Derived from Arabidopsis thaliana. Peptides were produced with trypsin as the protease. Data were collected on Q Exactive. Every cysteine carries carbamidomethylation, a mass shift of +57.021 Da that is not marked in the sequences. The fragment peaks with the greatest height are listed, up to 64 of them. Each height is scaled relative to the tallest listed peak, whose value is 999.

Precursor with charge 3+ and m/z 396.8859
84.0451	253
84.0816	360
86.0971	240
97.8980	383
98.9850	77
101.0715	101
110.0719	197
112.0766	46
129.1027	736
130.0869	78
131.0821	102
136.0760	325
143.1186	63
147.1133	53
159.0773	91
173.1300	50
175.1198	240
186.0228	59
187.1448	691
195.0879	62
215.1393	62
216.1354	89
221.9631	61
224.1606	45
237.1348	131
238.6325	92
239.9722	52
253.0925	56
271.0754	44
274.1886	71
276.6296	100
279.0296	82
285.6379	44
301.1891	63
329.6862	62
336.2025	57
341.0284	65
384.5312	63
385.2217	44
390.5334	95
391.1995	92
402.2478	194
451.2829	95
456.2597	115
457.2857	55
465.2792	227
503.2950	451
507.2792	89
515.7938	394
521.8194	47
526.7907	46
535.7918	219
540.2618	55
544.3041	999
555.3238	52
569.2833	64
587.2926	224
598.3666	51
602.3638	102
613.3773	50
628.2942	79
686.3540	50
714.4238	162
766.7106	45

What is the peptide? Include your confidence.
TGSRGQVTQVR
How sure: 0.99

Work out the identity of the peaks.
* 84.05 = immonium Q-17
* 101.07 = immonium Q
* 131.08 = a2
* 159.08 = b2
* 175.12 = y1
* 274.19 = y2
* 285.64 = b6-17^2+
* 385.22 = y3-17
* 402.25 = y3
* 503.30 = y4
* 507.28 = y9-17^2+
* 515.79 = y9^2+
* 535.79 = y10-17^2+
* 544.30 = y10^2+
* 569.28 = b6-18
* 587.29 = b6
* 602.36 = y5

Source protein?
Small ribosomal subunit protein eS28z/eS28y (RPS28A, Q9SR73), residues 17 to 27 (not unique: other genes encoding it, 5).

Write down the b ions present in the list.
b2 and b6.

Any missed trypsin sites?
Missed sites: 1, after R4.